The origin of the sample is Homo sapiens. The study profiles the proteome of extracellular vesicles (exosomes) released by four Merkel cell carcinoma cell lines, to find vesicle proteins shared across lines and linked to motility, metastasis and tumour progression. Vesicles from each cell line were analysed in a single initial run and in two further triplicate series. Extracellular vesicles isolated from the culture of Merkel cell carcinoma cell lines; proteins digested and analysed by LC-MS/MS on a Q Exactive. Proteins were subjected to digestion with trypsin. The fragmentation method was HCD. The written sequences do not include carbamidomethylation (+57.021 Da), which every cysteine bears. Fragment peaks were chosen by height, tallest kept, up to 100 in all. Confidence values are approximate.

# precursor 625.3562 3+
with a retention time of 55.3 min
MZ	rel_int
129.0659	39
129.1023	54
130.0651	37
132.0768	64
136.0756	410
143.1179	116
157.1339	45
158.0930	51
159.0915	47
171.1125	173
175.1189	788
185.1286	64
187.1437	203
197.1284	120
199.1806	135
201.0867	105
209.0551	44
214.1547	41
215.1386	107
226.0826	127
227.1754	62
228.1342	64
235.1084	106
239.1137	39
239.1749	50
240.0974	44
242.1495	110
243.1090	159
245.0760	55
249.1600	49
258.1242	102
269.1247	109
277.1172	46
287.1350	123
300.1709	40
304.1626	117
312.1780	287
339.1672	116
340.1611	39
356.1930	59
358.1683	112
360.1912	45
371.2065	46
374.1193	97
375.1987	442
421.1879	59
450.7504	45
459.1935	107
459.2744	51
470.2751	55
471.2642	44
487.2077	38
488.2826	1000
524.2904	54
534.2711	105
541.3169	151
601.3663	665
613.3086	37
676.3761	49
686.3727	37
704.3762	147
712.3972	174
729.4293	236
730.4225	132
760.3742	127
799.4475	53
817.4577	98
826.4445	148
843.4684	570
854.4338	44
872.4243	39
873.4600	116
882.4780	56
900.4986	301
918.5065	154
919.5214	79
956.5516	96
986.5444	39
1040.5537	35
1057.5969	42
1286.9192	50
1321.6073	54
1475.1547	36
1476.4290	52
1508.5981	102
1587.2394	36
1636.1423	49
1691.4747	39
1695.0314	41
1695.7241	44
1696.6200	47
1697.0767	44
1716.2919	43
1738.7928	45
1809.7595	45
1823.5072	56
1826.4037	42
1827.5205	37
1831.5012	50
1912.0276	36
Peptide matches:
1. [Acetyl]-KLWAYLTINQLLAER 99%
PTMs: acetylation on the N-terminus; Share of listed intensity explained: 71%; Cleavages seen: 13 of 14; Protein match: Inter-alpha-trypsin inhibitor heavy chain H2 (ITIH2, P19823); Residues: 582-596; Observed mass: 1873.047 Da; Order taken from the database: L2-W3
Fragment matches:
136.0756 imm Y
143.1179 a1
157.1339 int. LA-28
158.0930 y1-17
159.0915 imm W
171.1125 b1
175.1189 y1
185.1286 int. LA
187.1437 int. LT-28
197.1284 int. LT-18
199.1806 int. LL-28
201.0867 int. AE
214.1547 int. QL-28
215.1386 int. LT
227.1754 int. LL
228.1342 int. IN
235.1084 int. AY
242.1495 int. QL
243.1090 int. NQ
258.1242 int. WA
287.1350 y2-17
300.1709 int. LW
304.1626 y2
356.1930 int. INQ
358.1683 y3-17
371.2065 int. LWA
375.1987 y3
421.1879 int. WAY
450.7504 b7-18^2
470.2751 b3
488.2826 y4
524.2904 b4-17
534.2711 int. LWAY
541.3169 b4
601.3663 y5
704.3762 b5
712.3972 y6-17
729.4293 y6
799.4475 b6-18
817.4577 b6
826.4445 y7-17
843.4684 y7
900.4986 b7-18
918.5065 b7
956.5516 y8
1057.5969 y9